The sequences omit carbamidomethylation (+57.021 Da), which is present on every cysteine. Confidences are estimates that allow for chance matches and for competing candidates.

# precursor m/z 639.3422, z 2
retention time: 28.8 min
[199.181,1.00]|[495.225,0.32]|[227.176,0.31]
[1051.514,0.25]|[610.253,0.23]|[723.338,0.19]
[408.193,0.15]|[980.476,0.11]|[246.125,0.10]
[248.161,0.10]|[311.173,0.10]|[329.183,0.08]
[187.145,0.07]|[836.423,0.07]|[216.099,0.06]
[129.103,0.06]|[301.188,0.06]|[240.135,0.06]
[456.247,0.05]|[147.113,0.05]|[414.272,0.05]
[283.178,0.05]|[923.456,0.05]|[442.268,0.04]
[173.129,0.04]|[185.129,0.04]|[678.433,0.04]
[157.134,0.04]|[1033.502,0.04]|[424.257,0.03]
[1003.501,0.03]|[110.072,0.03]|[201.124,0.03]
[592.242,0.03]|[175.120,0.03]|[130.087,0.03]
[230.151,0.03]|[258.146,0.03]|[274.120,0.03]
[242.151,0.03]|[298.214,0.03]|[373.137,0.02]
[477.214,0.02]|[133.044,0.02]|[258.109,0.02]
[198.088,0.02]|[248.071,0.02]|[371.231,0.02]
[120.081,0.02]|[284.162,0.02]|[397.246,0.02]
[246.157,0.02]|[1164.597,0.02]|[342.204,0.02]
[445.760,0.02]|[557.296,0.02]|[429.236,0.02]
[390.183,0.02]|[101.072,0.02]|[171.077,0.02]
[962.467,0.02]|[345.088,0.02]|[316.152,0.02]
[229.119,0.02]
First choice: IIAGSLLDSCTK
Chance of being right: 0.99
Precursor mass error: +0.1 ppm
Backbone bonds with an ion: 11 of 11
Measured neutral mass: 1276.670 Da
Residues the ladder does not order: none
Fragment assignments: y1-H2O+ (129.10); y1-NH3+ (130.09); imm. C(cam) (133.04); y1+ (147.11); int IA-CO (157.13); int SL-CO (173.13); int IA (185.13); int AGS-H2O (198.09); a2+ (199.18); int SL (201.12); int AGS (216.10); b2+ (227.18); int LD (229.12); y2-H2O+ (230.15); int GSL-H2O (240.14); int IAG (242.15); int SC (248.07); y2+ (248.16); int GSL (258.15); b3+ (298.21); int LDS (316.15); int IAGS (329.18); int LLD (342.20); int GSLL (371.23); y3-H2O+ (390.18); y3+ (408.19); a5+ (414.27); b5-H2O+ (424.26); int SLLD (429.24); b5+ (442.27); y4-H2O+ (477.21); y4+ (495.23); y5-H2O+ (592.24); y5+ (610.25); y6+ (723.34); y7+ (836.42); y8+ (923.46); y9-H2O+ (962.47); y9+ (980.48); y10-H2O+ (1033.50); y10+ (1051.51); y11+ (1164.60)

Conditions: Source species: Homo sapiens. Experimental condition: clinical group: histologically normal; time: adult; material: monocytes; extract: basic reversed-phase peptide fractionation; method: basic reversed-phase fractionation, LTQ Orbitrap Velos; fraction: 01. Ions fragmented via HCD.